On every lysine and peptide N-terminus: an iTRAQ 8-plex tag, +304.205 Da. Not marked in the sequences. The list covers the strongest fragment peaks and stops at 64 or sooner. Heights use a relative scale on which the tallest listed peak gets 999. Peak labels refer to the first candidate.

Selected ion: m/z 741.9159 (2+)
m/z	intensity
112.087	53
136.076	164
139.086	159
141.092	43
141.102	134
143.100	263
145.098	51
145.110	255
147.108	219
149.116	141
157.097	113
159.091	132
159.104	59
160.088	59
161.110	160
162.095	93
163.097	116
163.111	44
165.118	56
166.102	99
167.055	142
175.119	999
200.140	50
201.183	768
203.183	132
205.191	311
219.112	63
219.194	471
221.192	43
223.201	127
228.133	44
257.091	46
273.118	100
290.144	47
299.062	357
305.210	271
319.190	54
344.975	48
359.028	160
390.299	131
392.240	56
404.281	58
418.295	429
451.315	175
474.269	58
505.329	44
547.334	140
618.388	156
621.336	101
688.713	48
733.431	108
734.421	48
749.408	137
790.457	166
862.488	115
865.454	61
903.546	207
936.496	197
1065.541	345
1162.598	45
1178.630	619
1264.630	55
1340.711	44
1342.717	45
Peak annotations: y1 +R 175.12, y2 +D 290.14, y4 +AI 474.27, y5 +F 621.34, y6 +L 734.42, y7 +M 865.45, y8 +A 936.50, y9 +E 1065.54, b1 +L 418.30, b2 +E 547.33, b3 +A 618.39, b4 +M 749.41, b5 +L 862.49, y2-NH3 273.12, a1 390.30, R-NH3 immonium 112.09, tag ion 305.21
Candidate sequences:
  LEAMLFAIDR 95%
Mods: only the fixed ones; Molecular formula: C60[13C]7H111N16[15N]O18S; Monoisotopic mass: 1481.8219 Da; Explained intensity: 33%; Cleavages seen: 8 of 9; Neutral mass: 1481.817 Da; Order not shown by the fragments: A7-I8

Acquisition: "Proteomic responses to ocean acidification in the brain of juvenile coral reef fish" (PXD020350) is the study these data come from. The sample under study is from Acanthochromis polyacanthus. Conditions of this sample: material: whole brain; time: juvenile, 5 weeks old; extract: protein, tryptic peptides, SCX fractionated; mixed channels: control and elevated CO2 (short-term, long-term, inter-generational) for sensitive and tolerant parental phenotypes. For digestion, trypsin was used. Spectra were acquired on Q Exactive HF.